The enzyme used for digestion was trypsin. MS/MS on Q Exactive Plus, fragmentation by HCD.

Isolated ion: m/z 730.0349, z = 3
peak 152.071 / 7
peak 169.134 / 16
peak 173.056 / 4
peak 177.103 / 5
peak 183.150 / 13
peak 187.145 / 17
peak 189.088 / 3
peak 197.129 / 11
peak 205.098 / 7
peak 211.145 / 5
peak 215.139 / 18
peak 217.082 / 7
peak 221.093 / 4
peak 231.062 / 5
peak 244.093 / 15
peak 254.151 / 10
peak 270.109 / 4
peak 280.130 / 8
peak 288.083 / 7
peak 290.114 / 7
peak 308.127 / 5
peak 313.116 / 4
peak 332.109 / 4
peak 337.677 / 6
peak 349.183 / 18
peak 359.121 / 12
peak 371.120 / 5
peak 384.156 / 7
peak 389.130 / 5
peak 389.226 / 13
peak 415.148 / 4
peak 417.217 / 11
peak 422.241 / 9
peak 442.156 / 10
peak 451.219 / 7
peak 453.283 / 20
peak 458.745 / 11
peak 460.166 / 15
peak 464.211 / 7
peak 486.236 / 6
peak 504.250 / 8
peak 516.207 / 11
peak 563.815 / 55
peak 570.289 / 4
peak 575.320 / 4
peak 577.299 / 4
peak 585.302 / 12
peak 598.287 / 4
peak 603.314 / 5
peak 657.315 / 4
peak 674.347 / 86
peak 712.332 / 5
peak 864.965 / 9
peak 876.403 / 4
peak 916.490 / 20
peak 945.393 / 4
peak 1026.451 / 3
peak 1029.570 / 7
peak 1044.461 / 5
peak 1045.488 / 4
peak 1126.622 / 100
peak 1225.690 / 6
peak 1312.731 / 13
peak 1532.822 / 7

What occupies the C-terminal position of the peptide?
It is arginine (R).

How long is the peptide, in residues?
Residue count: 20.

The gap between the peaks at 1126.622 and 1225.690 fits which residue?
Observed 99.068, residue mass 99.068, matched to valine (V).

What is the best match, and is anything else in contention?
  AGDDTPVGYSVPIK(+114.04)PLDSSR | 99%

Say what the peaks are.
y9 (1126.622); y6 (674.347); y9++ (563.815); int. PIK(+114.04) (453.283); y7 (916.490); y3 (349.183); int. PV-CO (169.134); b3 (244.093); b5 (460.166); int. PI-CO (183.150); y11 (1312.731); b4 (359.121); y7++ (458.745); int. PVGY (417.217); int. PV (197.129); b5-H2O (442.156); int. PVG (254.151); y15++ (864.965); y8 (1029.570); y13 (1532.822); int. GYS-H2O (290.114); int. DT (217.082); y4 (464.211); int. GDD (288.083); y10 (1225.690); y6++ (337.677); b11-H2O (1044.461); int. PVGYSV (603.314); int. GDDT (389.130); int. GYS (308.127); int. DD (231.062); int. PI (211.145); int. GY (221.093); b10-H2O (945.393); int. DDT (332.109); int. GD (173.056); y5 (577.299); y6-NH3 (657.315); int. DT-CO (189.088)

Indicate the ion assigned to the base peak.
The ion at m/z 1126.622 is y9, corresponding to the last 9 residues (PIKPLDSSR), charge 1+.

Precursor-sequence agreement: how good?
Taking 730.0342 as the calculated m/z, the error equals +1.0 ppm.

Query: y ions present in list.
y3, y4, y5, y6, y7, y8, y9, y10, y11, y13 and y15.

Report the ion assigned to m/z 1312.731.
m/z 1312.731 represents y11, namely the last 11 residues (SVPIKPLDSSR), charge 1+.